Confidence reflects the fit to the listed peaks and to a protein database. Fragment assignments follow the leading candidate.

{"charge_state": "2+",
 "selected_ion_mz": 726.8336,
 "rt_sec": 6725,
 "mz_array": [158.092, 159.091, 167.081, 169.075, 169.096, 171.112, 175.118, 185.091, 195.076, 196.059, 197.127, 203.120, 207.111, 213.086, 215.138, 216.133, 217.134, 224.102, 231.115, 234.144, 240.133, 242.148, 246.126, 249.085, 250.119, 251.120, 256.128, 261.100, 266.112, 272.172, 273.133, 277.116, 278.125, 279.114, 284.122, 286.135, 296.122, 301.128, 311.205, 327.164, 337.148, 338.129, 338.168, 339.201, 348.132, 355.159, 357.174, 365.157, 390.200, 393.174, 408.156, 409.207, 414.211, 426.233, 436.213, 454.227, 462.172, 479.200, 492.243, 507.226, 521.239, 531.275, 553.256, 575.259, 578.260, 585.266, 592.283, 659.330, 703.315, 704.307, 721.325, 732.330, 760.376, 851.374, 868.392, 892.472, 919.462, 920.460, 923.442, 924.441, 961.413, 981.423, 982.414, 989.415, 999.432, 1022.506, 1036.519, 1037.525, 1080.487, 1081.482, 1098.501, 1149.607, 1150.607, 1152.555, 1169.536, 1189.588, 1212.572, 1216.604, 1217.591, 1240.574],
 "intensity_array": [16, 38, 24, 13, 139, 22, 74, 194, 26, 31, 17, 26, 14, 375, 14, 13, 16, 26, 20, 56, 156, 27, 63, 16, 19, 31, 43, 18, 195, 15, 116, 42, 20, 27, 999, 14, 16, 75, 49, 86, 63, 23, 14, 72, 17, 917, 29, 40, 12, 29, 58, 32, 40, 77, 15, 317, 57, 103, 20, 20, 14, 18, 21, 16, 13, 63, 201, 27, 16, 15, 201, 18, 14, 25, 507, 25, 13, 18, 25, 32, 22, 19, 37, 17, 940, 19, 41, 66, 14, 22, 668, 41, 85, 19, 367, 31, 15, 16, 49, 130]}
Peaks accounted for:
m/z 175.118: y1
m/z 278.125: y2
m/z 999.432: y8
m/z 1098.501: y9
m/z 1169.536: y10
m/z 585.266: y10²⁺
m/z 1240.574: y11
m/z 213.086: b2
m/z 284.122: b3
m/z 355.159: b4
m/z 454.227: b5
m/z 158.092: y1-NH3
m/z 261.100: y2-NH3
m/z 981.423: y8-H2O
m/z 982.414: y8-NH3
m/z 1080.487: y9-H2O
m/z 1081.482: y9-NH3
m/z 195.076: b2-H2O
m/z 266.112: b3-H2O
m/z 337.148: b4-H2O
m/z 436.213: b5-H2O
m/z 185.091: a2
m/z 256.128: a3
m/z 327.164: a4
m/z 426.233: a5
m/z 169.096: int. PA
m/z 171.112: int. AV
m/z 240.133: int. PAA
m/z 242.148: int. AAV
m/z 277.116: int. FE
m/z 339.201: int. PAAV
m/z 357.174: int. EIN
m/z 390.200: int. FEI
Rank 1: DPAAVM(ox)FEINACR (99%)
Molecular formula: C61H97N17O20S2
Calculated monoisotopic mass: 1451.6537 Da
Intensity explained: 69%
Stretches of unproven order: D1-P2, M6-A11

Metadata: Enzyme: trypsin. Precursors were fragmented using HCD; instrument: Q Exactive.